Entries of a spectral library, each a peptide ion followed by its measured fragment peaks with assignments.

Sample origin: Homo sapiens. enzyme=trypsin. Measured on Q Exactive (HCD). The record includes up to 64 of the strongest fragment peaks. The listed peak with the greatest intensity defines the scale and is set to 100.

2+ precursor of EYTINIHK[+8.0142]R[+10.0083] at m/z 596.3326
(100.457, 2), (102.055, 8) = a_1+, (110.071, 15) = imm(H), (120.095, 2), (129.102, 8), (133.043, 4), (136.075, 37) = imm(Y), (137.116, 3),
(169.133, 4), (185.127, 47) = y_1+, (187.144, 27) = TI-CO internal, (200.139, 8) = IN-CO internal, (202.086, 11), (215.139, 17) = TI internal, (220.097, 4), (228.134, 10) = IN internal,
(232.111, 2), (237.124, 2), (247.107, 35), (265.118, 100) = a_2+, (274.174, 11) = HK[+8.0142] internal, (275.101, 17) = b_2-H2O+, (293.113, 19) = b_2+, (321.235, 17) = y_2+,
(329.181, 5) = TIN internal, (330.145, 4), (343.215, 4) = y_5++, (358.139, 12), (376.149, 30) = b_3-H2O+, (392.409, 3), (394.160, 11) = b_3+, (399.757, 8) = y_6++,
(440.273, 8), (443.229, 11), (450.280, 18) = y_7++, (457.289, 4), (458.294, 43) = y_3+, (461.236, 4), (531.812, 8) = y_8++, (556.251, 4),
(558.252, 4), (562.264, 9), (570.375, 3), (571.379, 21) = y_4+, (578.324, 3), (579.318, 3), (587.328, 14) = precursor-H2O++, (667.397, 5),
(668.392, 13) = y_5-NH3+, (684.415, 10), (685.421, 93) = y_5+, (696.383, 4), (715.437, 4), (797.505, 4), (798.507, 37) = y_6+, (881.528, 4),
(898.549, 11), (899.551, 56) = y_7+
Reliability: confident

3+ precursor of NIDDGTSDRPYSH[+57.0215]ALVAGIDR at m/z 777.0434
(110.071, 2) = imm(H), (120.081, 2), (129.102, 3), (130.086, 2), (136.076, 7) = imm(Y), (141.102, 10), (149.828, 2), (155.117, 16),
(158.092, 7) = y_1-NH3+, (167.092, 17), (175.119, 33) = y_1+, (183.113, 18), (185.127, 10) = AL internal, (200.121, 4), (200.139, 100) = a_2+, (228.134, 16) = b_2+,
(265.416, 2), (273.119, 2) = y_2-NH3+, (279.097, 2), (460.252, 2) = y_4+, (504.785, 3) = y_9++, (515.741, 3), (531.289, 17) = y_5+, (560.277, 3),
(624.648, 11), (630.357, 12) = y_6+, (663.323, 3), (663.650, 8), (678.858, 2), (711.020, 3), (736.819, 6), (739.023, 3),
(742.681, 4), (743.439, 17) = y_7+, (744.324, 4), (749.816, 4) = b_13-NH3++, (750.665, 3), (751.004, 6), (756.408, 16) = y_13++, (756.669, 3),
(758.326, 7) = b_13++, (763.007, 8), (766.343, 7), (771.361, 6) = precursor-NH3+++, (772.019, 4), (785.331, 3) = b_14-NH3++, (793.851, 3) = b_14++, (794.344, 7),
(814.484, 13) = y_8+, (857.433, 7) = y_15++, (907.952, 3) = y_16++, (936.471, 25) = y_17++, (993.987, 19) = y_18++, (1042.486, 3) = y_19-H2O++, (1042.974, 8) = y_19-NH3++, (1051.495, 57) = y_19++,
(1113.009, 3), (1113.516, 10)
Reliability: fairly confident

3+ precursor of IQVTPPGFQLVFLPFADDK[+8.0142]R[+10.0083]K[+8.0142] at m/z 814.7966
(101.071, 6) = imm(Q), (120.081, 19) = imm(F), (131.118, 32), (136.076, 3), (155.081, 4) = PG internal, (171.113, 8) = TP-CO internal, (183.113, 3) = VT-H2O internal, (185.127, 4),
(199.107, 4) = TP internal, (200.139, 6) = QV-CO internal, (201.123, 13) = VT internal, (208.096, 6), (214.155, 5) = a_2+, (217.133, 4), (225.123, 21) = b_2-NH3+, (228.134, 6) = QV internal,
(242.150, 100) = b_2+, (252.134, 3) = PPG internal, (258.144, 3), (302.150, 3) = PGF internal, (311.171, 6) = QVT-H2O internal, (312.151, 4), (321.236, 12) = y_2+, (329.183, 5) = QVT internal,
(339.203, 3), (341.218, 20) = b_3+, (371.206, 5) = y_6-NH3++, (399.202, 7) = PPGF internal, (424.251, 4) = b_4-H2O+, (430.208, 6) = PGFQ internal, (442.265, 10) = b_4+, (456.343, 6),
(457.345, 34) = y_3+, (501.782, 10) = y_8++, (527.259, 9) = PPGFQ internal, (543.292, 5) = PGFQL internal, (572.372, 9) = y_4+, (612.352, 4), (640.345, 9) = PPGFQL internal, (667.705, 3),
(711.419, 4), (739.410, 12), (741.405, 3) = y_6-NH3+, (758.434, 4) = y_6+, (840.463, 4) = b_8+, (866.446, 7), (886.480, 9), (905.508, 3) = y_7+,
(933.006, 8), (933.507, 10), (952.532, 9) = y_16++, (984.546, 4) = y_8-H2O+, (992.056, 6) = y_17-H2O++, (992.554, 9) = y_17-NH3++, (999.564, 8), (1000.568, 15),
(1001.061, 69) = y_17++, (1051.585, 5) = y_18++, (1115.639, 10) = y_9+, (1116.657, 3), (1262.709, 19) = y_10+, (1361.774, 10) = y_11+, (1474.862, 6) = y_12+, (1545.779, 4)
Reliability: confident

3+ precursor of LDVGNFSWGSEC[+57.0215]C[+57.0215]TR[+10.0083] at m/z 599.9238
(102.055, 12) = imm(E), (110.071, 44), (120.081, 64) = imm(F), (127.050, 6), (129.102, 18), (130.065, 34), (132.080, 12), (133.043, 7) = imm(C(cam)),
(136.075, 5), (137.104, 9), (137.116, 5), (143.118, 35), (145.060, 6), (147.112, 17), (155.127, 14), (159.091, 100) = imm(W),
(167.092, 7), (171.075, 6), (175.119, 6), (183.112, 14), (185.127, 15) = y_1+, (187.086, 6), (187.144, 14), (195.088, 7),
(199.179, 49), (201.123, 19) = a_2+, (211.143, 5), (212.102, 19), (222.087, 7), (227.174, 12), (229.118, 17) = b_2+, (230.077, 6),
(239.113, 30), (271.139, 7) = VGN internal, (286.173, 7) = y_2+, (345.102, 12), (365.263, 21), (420.232, 5), (439.290, 7), (446.204, 13) = y_3+,
(447.254, 33), (505.246, 12), (515.779, 14), (527.250, 5), (529.345, 11), (565.313, 13), (569.400, 5), (606.235, 31) = y_4+,
(642.425, 6), (735.272, 15) = y_5+, (739.394, 15), (753.427, 14), (767.388, 11), (777.386, 7), (798.467, 5), (822.304, 20) = y_6+,
(836.402, 7), (861.318, 6) = y_7-H2O+, (879.327, 51) = y_7+, (913.499, 24), (1026.584, 5), (1065.408, 13) = y_8+, (1066.385, 5), (1152.439, 6) = y_9+
Reliability: confident